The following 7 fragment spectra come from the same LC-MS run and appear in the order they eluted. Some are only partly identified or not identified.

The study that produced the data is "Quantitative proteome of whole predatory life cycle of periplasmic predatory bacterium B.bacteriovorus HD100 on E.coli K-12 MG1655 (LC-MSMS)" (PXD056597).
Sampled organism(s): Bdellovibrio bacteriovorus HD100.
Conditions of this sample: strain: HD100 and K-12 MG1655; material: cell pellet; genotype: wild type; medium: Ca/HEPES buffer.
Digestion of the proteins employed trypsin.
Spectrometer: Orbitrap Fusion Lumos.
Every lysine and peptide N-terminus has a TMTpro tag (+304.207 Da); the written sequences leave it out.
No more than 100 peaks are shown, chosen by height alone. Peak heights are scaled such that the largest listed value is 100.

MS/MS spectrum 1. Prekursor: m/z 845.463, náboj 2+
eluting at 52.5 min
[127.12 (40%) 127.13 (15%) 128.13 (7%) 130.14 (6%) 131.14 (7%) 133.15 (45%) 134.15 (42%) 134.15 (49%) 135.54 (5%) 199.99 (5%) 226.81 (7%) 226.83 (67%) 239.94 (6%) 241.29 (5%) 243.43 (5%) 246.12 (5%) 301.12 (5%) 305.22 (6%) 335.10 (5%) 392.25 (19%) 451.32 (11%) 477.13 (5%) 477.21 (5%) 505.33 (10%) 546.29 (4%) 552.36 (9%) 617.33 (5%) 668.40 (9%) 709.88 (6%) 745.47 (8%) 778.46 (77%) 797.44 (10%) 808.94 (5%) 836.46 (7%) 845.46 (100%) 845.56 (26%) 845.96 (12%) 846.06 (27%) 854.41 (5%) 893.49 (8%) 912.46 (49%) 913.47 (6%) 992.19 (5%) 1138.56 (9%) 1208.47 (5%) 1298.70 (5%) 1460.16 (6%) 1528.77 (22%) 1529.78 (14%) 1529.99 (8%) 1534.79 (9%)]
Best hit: SIYEDPETK
Confidence in the match: 0.99
Fragment ions: 127.12 reporter ion, 127.13 reporter ion, 128.13 reporter ion, 130.14 reporter ion, 131.14 reporter ion, 133.15 reporter ion, 134.15 reporter ion, 134.15 reporter ion, 305.22 intact tag, 392.25 b1, 451.32 y1, 505.33 b2, 552.36 y2, 668.40 b3, 778.46 y4, 797.44 b4, 836.46 p-H2O++, 845.46 p++, 845.96 p++ M+1, 893.49 y5, 912.46 b5, 913.47 b5 M+1, 1138.56 b7

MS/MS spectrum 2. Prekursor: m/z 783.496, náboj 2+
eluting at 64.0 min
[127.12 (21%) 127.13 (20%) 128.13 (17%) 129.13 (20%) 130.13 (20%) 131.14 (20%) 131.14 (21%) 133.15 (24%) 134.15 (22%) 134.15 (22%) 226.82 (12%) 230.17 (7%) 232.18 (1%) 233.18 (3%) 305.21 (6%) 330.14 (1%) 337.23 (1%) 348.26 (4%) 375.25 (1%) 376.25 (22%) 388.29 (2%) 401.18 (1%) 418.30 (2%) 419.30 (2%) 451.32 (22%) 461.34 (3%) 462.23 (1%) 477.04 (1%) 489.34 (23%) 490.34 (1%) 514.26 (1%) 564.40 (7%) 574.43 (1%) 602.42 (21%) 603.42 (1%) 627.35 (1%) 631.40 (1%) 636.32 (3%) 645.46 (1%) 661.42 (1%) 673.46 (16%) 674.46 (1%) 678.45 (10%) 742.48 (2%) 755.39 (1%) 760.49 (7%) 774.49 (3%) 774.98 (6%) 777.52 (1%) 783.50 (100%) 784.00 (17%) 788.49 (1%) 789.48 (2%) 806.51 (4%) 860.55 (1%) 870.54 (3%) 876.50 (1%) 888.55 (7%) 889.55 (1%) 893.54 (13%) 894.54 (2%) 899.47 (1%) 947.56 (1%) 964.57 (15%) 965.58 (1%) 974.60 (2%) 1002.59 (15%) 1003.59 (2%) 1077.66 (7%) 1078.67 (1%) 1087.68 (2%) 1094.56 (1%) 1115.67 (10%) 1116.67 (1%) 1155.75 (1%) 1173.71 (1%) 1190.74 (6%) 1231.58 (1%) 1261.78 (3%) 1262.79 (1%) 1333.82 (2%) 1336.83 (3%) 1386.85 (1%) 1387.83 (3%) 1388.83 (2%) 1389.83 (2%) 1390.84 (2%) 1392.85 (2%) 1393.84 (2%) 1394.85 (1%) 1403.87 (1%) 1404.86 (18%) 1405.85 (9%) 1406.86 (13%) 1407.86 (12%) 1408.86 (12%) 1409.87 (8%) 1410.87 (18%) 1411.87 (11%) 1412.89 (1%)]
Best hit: ALLASQNIK
Confidence in the match: 0.99
Fragment ions: 127.12 reporter ion, 127.13 reporter ion, 128.13 reporter ion, 129.13 reporter ion, 130.13 reporter ion, 131.14 reporter ion, 131.14 reporter ion, 133.15 reporter ion, 134.15 reporter ion, 134.15 reporter ion, 305.21 intact tag, 330.14 internal SQN, 348.26 a1, 376.25 b1, 401.18 internal ASQN, 451.32 y1, 461.34 a2, 489.34 b2, 490.34 b2 M+1, 564.40 y2, 574.43 a3, 602.42 b3, 603.42 b3 M+1, 645.46 a4, 661.42 y3-NH3, 673.46 b4, 674.46 b4 M+1, 678.45 y3, 742.48 b5-H2O, 760.49 b5, 774.49 p-H2O++, 774.98 p-NH3++, 783.50 p++, 784.00 p++ M+1, 788.49 y4-H2O, 789.48 y4-NH3, 806.51 y4, 860.55 a6, 870.54 b6-H2O, 876.50 y5-NH3, 888.55 b6, 889.55 b6 M+1, 893.54 y5, 894.54 y5 M+1, 947.56 y6-NH3, 964.57 y6, 965.58 y6 M+1, 974.60 a7, 1002.59 b7, 1003.59 b7 M+1, 1077.66 y7, 1078.67 y7 M+1, 1087.68 a8, 1115.67 b8, 1116.67 b8 M+1, 1173.71 y8-NH3, 1190.74 y8

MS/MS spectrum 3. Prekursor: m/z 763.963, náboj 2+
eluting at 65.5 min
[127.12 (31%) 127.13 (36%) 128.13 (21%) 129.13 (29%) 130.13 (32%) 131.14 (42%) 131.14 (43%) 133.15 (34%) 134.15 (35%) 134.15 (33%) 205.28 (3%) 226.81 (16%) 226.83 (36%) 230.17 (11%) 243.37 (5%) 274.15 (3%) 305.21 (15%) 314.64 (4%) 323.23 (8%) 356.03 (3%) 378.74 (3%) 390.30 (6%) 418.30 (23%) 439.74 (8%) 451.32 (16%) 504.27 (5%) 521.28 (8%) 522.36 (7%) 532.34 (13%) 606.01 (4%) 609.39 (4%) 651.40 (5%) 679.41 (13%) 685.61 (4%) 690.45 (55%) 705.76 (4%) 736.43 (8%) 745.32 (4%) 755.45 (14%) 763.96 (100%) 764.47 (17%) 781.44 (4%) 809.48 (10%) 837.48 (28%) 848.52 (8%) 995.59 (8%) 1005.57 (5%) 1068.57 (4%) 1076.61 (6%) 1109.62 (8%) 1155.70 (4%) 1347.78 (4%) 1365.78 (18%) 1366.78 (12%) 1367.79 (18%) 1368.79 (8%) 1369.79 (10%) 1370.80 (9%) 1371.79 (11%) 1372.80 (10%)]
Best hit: LNFGTPAAK
Confidence in the match: 0.99
Fragment ions: 127.12 reporter ion, 127.13 reporter ion, 128.13 reporter ion, 129.13 reporter ion, 130.13 reporter ion, 131.14 reporter ion, 131.14 reporter ion, 133.15 reporter ion, 134.15 reporter ion, 134.15 reporter ion, 305.21 intact tag, 390.30 a1, 418.30 b1, 451.32 y1, 522.36 y2, 532.34 b2, 679.41 b3, 690.45 y4, 736.43 b4, 755.45 p-NH3++, 763.96 p++, 809.48 a5, 837.48 b5, 848.52 y6, 995.59 y7, 1005.57 b7, 1076.61 b8, 1109.62 y8

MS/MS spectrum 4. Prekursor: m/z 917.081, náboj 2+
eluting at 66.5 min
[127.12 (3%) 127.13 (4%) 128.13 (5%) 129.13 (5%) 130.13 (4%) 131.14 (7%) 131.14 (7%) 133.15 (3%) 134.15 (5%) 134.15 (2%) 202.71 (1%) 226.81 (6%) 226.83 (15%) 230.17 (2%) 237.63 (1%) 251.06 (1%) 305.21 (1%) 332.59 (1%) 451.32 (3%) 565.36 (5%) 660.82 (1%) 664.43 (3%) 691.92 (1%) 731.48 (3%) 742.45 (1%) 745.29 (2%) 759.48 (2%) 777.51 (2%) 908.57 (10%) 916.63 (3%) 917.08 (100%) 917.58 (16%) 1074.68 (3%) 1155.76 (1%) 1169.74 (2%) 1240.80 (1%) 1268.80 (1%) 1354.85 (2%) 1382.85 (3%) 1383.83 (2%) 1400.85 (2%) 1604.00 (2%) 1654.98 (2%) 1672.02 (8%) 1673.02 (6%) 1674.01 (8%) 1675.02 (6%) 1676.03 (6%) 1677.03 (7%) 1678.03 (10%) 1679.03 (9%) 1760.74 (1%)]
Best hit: RANIPSILVNK
Confidence in the match: 0.50
Other possibilities: RANIPSIIVNK 0.50
I/L variants: identical fragment masses.
Fragment ions (best match): 127.12 reporter ion, 127.13 reporter ion, 128.13 reporter ion, 129.13 reporter ion, 130.13 reporter ion, 131.14 reporter ion, 131.14 reporter ion, 133.15 reporter ion, 134.15 reporter ion, 134.15 reporter ion, 305.21 intact tag, 451.32 y1, 565.36 y2, 664.43 y3, 691.92 b10++, 731.48 a4, 742.45 b4-NH3, 759.48 b4, 777.51 y4, 908.57 p-NH3++, 917.08 p++, 917.58 p++ M+1, 1074.68 y7, 1169.74 b8, 1240.80 a9, 1268.80 b9, 1354.85 y10-H2O, 1382.85 b10

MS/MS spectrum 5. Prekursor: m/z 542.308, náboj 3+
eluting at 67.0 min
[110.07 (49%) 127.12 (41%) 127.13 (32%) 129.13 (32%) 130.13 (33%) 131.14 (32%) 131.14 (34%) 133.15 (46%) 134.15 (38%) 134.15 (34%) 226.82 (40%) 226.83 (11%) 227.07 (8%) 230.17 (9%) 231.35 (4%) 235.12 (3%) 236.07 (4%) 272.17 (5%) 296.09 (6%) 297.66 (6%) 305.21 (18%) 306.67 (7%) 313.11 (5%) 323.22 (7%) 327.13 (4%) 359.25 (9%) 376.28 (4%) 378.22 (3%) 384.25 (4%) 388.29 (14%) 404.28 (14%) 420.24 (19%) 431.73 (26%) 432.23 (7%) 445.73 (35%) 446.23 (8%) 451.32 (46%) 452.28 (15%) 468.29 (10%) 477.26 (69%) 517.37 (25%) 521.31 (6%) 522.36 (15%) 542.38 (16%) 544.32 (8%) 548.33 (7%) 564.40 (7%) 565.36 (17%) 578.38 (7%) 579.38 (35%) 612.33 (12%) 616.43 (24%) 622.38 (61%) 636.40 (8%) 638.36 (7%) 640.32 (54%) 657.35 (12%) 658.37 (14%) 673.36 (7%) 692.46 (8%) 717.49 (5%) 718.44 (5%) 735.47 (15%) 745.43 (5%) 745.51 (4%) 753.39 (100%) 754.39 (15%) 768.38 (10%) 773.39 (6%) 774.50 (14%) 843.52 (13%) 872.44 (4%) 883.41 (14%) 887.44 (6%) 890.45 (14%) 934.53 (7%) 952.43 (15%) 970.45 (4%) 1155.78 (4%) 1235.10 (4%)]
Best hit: FWDHIGNK
Confidence in the match: 0.99
Fragment ions: 110.07 immonium H, 127.12 reporter ion, 127.13 reporter ion, 129.13 reporter ion, 130.13 reporter ion, 131.14 reporter ion, 131.14 reporter ion, 133.15 reporter ion, 134.15 reporter ion, 134.15 reporter ion, 305.21 intact tag, 445.73 b4++, 446.23 b4++ M+1, 451.32 y1, 452.28 b1, 548.33 y2-NH3, 565.36 y2, 622.38 y3, 638.36 b2, 718.44 y4-NH3, 735.47 y4, 753.39 b3, 754.39 b3 M+1, 872.44 b4-H2O, 890.45 b4

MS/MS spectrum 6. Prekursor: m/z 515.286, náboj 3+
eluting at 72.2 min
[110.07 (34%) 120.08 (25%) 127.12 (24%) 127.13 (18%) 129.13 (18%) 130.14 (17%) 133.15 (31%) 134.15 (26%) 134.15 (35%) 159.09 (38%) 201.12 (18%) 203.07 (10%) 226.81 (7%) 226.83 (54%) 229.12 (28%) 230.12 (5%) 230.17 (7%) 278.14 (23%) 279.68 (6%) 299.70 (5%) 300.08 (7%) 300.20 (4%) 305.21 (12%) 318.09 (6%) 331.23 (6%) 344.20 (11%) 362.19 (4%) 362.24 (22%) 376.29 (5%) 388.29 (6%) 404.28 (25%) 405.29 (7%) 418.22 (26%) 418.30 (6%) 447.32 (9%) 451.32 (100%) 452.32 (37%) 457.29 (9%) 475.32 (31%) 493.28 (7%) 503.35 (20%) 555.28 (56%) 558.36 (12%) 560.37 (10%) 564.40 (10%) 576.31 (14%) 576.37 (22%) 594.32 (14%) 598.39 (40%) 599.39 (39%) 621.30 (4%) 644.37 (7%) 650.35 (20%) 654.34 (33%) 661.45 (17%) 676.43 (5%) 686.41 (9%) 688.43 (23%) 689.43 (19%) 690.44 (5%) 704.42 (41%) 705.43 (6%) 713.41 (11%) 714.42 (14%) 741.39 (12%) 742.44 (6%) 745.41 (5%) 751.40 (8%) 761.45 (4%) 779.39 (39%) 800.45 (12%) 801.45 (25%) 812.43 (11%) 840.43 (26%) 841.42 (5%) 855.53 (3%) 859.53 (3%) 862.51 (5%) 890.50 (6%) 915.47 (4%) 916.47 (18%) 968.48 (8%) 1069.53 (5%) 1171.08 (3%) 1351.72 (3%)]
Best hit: GITQWVHGWR
Confidence in the match: 0.99
Fragment ions: 110.07 immonium H, 127.12 reporter ion, 127.13 reporter ion, 129.13 reporter ion, 130.14 reporter ion, 133.15 reporter ion, 134.15 reporter ion, 134.15 reporter ion, 159.09 immonium W, 278.14 y4++, 305.21 intact tag, 362.24 b1, 418.22 y3, 447.32 a2, 475.32 b2, 555.28 y4, 558.36 b3-H2O, 576.37 b3, 654.34 y5, 676.43 a4, 686.41 b4-H2O, 704.42 b4, 705.43 b4 M+1, 840.43 y6, 841.42 y6 M+1, 862.51 a5, 890.50 b5, 968.48 y7, 1069.53 y8, 1351.72 b9-H2O
Probable second peptide in the scan: GMTFAAPIK (3+), giving 451.32 y1, 493.28 b2, 564.40 y2, 594.32 b3, 661.45 y3, 741.39 b4, 812.43 b5

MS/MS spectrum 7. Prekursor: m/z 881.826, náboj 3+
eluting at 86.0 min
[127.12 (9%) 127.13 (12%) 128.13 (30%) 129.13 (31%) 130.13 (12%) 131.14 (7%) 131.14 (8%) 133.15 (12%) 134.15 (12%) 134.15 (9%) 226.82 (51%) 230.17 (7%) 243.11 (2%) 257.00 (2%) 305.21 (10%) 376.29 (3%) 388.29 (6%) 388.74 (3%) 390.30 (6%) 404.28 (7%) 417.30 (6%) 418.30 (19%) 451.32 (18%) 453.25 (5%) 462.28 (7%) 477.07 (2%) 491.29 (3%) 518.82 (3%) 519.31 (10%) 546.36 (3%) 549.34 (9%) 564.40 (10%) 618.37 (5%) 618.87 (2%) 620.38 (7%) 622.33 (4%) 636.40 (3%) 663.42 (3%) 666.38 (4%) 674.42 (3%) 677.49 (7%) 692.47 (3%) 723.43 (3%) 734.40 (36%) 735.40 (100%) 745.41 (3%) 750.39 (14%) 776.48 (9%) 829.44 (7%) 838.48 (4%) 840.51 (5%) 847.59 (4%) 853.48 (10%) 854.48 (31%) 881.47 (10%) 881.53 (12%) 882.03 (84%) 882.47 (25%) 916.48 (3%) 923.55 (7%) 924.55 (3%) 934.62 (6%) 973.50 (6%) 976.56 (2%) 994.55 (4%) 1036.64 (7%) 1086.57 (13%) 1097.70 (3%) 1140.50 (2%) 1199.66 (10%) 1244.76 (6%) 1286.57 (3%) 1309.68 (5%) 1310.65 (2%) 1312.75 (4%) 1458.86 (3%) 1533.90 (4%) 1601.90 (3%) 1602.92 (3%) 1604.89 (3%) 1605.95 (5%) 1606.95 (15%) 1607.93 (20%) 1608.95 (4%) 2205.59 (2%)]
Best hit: LTSGLFIQAVPDGSVMSANK
Confidence in the match: 0.90
Fragment ions: 127.12 reporter ion, 127.13 reporter ion, 128.13 reporter ion, 129.13 reporter ion, 130.13 reporter ion, 131.14 reporter ion, 131.14 reporter ion, 133.15 reporter ion, 134.15 reporter ion, 134.15 reporter ion, 305.21 intact tag, 390.30 a1, 418.30 b1, 451.32 y1, 636.40 y3, 723.43 y4, 776.48 b5, 854.48 y5, 923.55 b6, 924.55 b6 M+1, 1036.64 b7, 1309.68 y10